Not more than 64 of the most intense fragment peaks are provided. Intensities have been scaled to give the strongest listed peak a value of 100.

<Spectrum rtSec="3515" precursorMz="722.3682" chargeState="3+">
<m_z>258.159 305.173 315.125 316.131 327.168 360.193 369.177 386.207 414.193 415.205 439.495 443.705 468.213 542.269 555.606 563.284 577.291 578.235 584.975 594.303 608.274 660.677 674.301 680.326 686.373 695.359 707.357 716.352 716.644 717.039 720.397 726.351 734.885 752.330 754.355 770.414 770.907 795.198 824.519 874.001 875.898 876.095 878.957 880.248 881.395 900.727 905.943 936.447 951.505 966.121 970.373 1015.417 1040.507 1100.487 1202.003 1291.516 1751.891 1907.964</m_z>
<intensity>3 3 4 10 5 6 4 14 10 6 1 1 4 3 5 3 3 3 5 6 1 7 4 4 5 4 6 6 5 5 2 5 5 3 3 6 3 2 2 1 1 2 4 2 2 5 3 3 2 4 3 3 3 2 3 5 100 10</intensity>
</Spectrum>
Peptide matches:
1. DAAGVPDAPSHFQHTAGLVFK - 70%
Measured neutral mass: 2164.083 Da
What each peak is:
686.37,y12^2
734.89,y13^2
770.41,y14^2
1751.89,y16
1907.96,y18
315.13,b4
414.19,b5
881.40,b10
936.45,b19^2
608.27,b7-18
716.35,precursor-18^3
369.18,internal GVPD

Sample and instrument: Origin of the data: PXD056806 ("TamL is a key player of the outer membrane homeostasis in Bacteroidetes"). Sampled organism(s): Flavobacterium johnsoniae. Protein digestion was performed with trypsin. The instrument was timsTOF Pro.